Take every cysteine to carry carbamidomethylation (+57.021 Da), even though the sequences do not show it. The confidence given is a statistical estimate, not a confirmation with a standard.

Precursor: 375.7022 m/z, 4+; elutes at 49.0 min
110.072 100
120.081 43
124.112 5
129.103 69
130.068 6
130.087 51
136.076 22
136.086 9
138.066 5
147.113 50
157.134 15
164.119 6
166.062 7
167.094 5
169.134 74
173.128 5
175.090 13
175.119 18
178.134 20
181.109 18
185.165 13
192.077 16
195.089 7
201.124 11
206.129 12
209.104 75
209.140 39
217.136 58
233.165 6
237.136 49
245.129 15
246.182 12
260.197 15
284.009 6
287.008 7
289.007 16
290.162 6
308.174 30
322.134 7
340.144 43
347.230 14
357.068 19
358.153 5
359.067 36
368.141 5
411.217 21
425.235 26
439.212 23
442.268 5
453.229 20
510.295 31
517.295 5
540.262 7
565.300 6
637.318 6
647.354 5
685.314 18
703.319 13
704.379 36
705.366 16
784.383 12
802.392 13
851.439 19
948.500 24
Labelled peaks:
| m/z | ion |
|---|---|
| 147.113 | y1 |
| 246.182 | y2 |
| 347.230 | y3 |
| 510.295 | y4 |
| 647.354 | y5 |
| 704.379 | y6 |
| 851.439 | y7 |
| 948.500 | y8 |
| 245.129 | b2 |
| 453.229 | b4 |
| 129.103 | y1-H2O |
| 130.087 | y1-NH3 |
| 217.136 | a2 |
| 425.235 | a4 |
| 308.174 | int(AHV) |
| 340.144 | int(MAH) |
| 358.153 | int(GHY) |
| 439.212 | int(MAHV) |
| 703.319 | int(PFGHYT) |
| 110.072 | immonium H |
| 120.081 | immonium F |
| 136.076 | immonium Y |
Peptide: LMAHVPFGHYTVK
Confidence: 99%
Formula: C71H106N18O16S
Precursor mass error: +2.8 ppm
Protein: Protein transport protein Sec16B (SEC16B, Q96JE7)
Protein positions: 568-580
Measured neutral mass: 1498.780 Da

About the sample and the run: Biological source: Homo sapiens. Ions fragmented via HCD.